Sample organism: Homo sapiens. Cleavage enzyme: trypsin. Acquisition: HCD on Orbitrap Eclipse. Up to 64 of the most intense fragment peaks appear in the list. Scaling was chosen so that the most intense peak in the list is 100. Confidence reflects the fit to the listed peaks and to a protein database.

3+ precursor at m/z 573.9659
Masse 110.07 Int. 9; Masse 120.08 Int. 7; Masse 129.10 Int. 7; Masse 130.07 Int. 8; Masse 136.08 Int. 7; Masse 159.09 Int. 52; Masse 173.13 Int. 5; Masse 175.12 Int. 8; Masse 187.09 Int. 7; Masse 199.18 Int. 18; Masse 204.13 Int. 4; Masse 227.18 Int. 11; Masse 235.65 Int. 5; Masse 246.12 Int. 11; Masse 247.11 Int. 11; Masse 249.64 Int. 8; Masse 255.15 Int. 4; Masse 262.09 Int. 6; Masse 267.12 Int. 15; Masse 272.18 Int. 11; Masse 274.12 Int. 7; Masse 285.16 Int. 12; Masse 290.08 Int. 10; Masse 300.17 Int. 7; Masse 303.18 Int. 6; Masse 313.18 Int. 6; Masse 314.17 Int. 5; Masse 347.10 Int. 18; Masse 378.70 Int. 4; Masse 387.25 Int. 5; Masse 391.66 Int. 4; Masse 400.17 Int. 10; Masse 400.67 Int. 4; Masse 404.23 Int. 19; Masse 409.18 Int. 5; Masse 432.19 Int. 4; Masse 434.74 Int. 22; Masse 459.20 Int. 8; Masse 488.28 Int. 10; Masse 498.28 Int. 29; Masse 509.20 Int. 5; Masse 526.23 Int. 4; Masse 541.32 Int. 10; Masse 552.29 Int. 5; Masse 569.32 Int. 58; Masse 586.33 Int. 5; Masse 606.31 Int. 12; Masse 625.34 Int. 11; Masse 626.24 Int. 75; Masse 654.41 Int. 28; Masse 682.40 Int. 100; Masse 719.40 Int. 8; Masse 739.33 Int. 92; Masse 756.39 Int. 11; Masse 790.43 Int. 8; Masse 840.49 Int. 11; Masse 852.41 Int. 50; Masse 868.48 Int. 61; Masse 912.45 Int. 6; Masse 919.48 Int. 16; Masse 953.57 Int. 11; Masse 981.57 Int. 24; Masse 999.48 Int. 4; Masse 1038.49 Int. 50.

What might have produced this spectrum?
  RVNQAIWLLC[Cysteinyl]TGAR (90%)

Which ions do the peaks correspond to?
120.08	b2-17(2+)
159.09	imm(W)
175.12	y1
199.18	int. LL-28
227.18	int. LL
249.64	b4(2+)
272.18	int. IW-28
285.16	b5(2+)
300.17	int. IW
303.18	y3
404.23	y4
434.74	b7(2+)
498.28	b4
541.32	a5
552.29	b5-17
569.32	b5
626.24	y5
654.41	a6
682.40	b6
739.33	y6
840.49	a7
852.41	y7
868.48	b7
953.57	a8
981.57	b8
1038.49	y8

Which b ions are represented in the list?
b4, b5, b6, b7 and b8.

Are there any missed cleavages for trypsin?
1 missed, following R1.